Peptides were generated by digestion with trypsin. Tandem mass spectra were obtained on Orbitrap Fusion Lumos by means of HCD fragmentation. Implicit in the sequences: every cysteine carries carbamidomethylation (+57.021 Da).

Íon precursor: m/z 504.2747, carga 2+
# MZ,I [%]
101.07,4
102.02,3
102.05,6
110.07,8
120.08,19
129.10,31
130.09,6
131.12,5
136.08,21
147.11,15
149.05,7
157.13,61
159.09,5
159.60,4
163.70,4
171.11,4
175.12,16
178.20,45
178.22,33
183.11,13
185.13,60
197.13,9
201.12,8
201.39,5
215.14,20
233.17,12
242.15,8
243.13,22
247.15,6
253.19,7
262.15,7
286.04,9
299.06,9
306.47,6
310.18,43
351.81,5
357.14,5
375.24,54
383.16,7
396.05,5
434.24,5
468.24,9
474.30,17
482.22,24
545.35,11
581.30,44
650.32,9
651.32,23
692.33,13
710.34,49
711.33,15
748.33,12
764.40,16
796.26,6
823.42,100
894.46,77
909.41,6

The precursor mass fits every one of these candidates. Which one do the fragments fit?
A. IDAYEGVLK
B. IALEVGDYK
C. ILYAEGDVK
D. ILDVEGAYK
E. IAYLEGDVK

B; IALEVGDYK. The b and y ion matches total 2 for A, 8 for B, 2 for C, 3 for D and 4 for E.

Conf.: 99%
Annotated peaks: immonium E at 102.05, y1-H2O at 129.10, y1-NH3 at 130.09, immonium Y at 136.08, y1 at 147.11, a2 at 157.13, b2 at 185.13, LE-CO internal at 215.14, LE internal at 243.13, y2 at 310.18, y4 at 482.22, y5 at 581.30, y6-H2O at 692.33, y6 at 710.34, y7 at 823.42, y8 at 894.46